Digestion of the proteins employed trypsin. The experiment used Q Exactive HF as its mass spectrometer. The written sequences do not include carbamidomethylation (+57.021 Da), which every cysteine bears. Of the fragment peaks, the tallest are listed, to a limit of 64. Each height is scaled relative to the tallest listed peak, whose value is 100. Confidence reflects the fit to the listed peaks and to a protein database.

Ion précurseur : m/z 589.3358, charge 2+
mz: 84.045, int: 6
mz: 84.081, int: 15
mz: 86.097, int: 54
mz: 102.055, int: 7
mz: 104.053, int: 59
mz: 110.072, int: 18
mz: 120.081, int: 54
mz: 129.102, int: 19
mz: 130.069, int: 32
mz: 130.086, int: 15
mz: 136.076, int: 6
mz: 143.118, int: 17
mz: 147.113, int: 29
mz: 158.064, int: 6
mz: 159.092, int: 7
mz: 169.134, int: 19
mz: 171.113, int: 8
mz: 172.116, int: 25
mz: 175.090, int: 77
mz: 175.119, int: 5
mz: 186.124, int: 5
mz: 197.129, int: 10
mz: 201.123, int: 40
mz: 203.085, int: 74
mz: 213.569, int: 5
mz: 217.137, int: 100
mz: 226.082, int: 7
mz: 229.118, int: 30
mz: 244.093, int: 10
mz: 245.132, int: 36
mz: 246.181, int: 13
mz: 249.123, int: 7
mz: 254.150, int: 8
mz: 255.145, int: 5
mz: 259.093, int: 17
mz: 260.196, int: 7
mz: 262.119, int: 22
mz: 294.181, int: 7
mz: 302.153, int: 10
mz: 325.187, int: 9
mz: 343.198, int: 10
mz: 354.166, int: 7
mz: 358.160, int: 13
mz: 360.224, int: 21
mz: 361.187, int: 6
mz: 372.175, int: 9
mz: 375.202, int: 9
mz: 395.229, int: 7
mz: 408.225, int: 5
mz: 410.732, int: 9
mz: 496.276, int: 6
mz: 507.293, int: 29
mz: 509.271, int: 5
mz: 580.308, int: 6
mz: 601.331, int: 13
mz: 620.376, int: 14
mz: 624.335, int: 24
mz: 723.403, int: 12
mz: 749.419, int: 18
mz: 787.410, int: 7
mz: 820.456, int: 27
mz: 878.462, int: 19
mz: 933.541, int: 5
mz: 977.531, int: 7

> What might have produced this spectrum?
MILPVGATTFK (99%)

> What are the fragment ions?
Imm-K-17 = 84.08 | Imm-L/I = 86.10 | Imm-M = 104.05 | Imm-F = 120.08 | y1-18 = 129.10 | y1-17 = 130.09 | y1 = 147.11 | a2 = 217.14 | b2 = 245.13 | internal PVG = 254.15 | y2 = 294.18 | internal PVGA = 325.19 | y3 = 395.23 | y8^2+ = 410.73 | y4 = 496.28 | y6 = 624.34 | y7 = 723.40 | y8 = 820.46 | y9 = 933.54

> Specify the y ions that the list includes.
y1, y2, y3, y4, y6, y7, y8 and y9.

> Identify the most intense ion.
m/z: 217.137 | Ion: a2 | Description: the first 2 residues (MI), charge 1+, minus CO

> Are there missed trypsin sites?
No.